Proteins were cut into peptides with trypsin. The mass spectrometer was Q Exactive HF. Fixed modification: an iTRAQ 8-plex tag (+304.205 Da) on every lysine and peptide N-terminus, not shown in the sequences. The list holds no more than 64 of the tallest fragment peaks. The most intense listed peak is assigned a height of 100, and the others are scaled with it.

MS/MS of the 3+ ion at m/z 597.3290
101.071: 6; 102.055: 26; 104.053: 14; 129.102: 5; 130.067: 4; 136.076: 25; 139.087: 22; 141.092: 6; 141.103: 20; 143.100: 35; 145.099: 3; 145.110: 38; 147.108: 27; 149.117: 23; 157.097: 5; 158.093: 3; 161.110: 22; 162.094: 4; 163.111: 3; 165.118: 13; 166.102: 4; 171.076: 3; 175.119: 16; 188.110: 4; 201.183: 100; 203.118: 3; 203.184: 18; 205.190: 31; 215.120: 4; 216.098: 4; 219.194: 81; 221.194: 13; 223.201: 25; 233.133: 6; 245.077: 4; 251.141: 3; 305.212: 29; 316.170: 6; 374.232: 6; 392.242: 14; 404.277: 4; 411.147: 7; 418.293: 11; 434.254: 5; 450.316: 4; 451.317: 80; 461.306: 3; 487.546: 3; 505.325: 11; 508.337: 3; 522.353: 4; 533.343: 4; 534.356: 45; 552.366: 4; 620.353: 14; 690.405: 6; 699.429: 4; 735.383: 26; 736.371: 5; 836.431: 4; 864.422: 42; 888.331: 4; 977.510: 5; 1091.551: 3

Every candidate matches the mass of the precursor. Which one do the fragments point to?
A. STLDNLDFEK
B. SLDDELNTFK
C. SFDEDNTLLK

B, namely SLDDELNTFK.

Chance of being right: 99%
Annotated peaks: 102.055 -> E immonium; 305.212 -> tag ion; 392.242 -> b1; 451.317 -> y1; 505.325 -> b2; 620.353 -> b3; 699.429 -> y3; 735.383 -> b4; 836.431 -> a5; 864.422 -> b5; 977.510 -> b6; 1091.551 -> b7